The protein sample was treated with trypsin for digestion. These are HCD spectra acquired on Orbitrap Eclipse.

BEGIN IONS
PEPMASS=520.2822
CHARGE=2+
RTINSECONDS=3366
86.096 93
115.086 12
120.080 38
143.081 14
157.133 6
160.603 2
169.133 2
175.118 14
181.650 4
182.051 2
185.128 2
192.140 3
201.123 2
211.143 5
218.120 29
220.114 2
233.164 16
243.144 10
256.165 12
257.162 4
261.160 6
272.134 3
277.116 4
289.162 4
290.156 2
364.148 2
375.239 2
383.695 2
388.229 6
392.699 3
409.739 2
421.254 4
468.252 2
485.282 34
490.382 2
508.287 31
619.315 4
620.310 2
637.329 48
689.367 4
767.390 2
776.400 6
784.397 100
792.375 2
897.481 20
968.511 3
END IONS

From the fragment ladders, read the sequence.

Precursor m/z 520.2822, charge 2+, neutral mass 1038.550 Da.

Reading from the C-terminal end, the y series starts at water plus a proton (19.018):
y1 175.118: +156.100 = R
y3 421.254: +246.136 = a gap that could be F + V
y4 508.287: +87.033 = S
y5 637.329: +129.042 = E
y6 784.397: +147.068 = F
y7 897.481: +113.084 = L/I
y8 968.511: +71.030 = A
Gap between the last y ion and the whole peptide (MH+): 71.05 = A

In the b series, reading runs from the N-terminus and begins at a proton (1.007):
b2 143.081: +142.074 = tentatively A + A
b3 256.165: +113.084 = L/I
b 619.315: +363.150 = an unread stretch
Step from the last b ion to MH+ less water: 402.23 = an unread stretch

Combined: AALFES[gap 246.136]R. These steps give only the mass of each gap. L = Leu or Ile.

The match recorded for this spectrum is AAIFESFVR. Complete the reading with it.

246.136 Da is FV, whose residues add up to 246.137.
Peptide mass: 1038.550 Da (calculated).

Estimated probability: 99%
Assignments:
- 175.118: y1+
- 421.254: y3+
- 508.287: y4+
- 637.329: y5+
- 784.397: y6+
- 392.699: y6++
- 897.481: y7+
- 968.511: y8+
- 143.081: b2+
- 256.165: b3+
- 619.315: b6+
- 257.162: y2-NH3+
- 620.310: y5-NH3+
- 383.695: y6-H2O++
- 115.086: a2+
- 157.133: int. AI-CO
- 185.128: int. AI
- 233.164: int. IF-CO
- 261.160: int. IF
- 277.116: int. FE
- 364.148: int. FES
- 86.096: L/I immonium
- 120.080: F immonium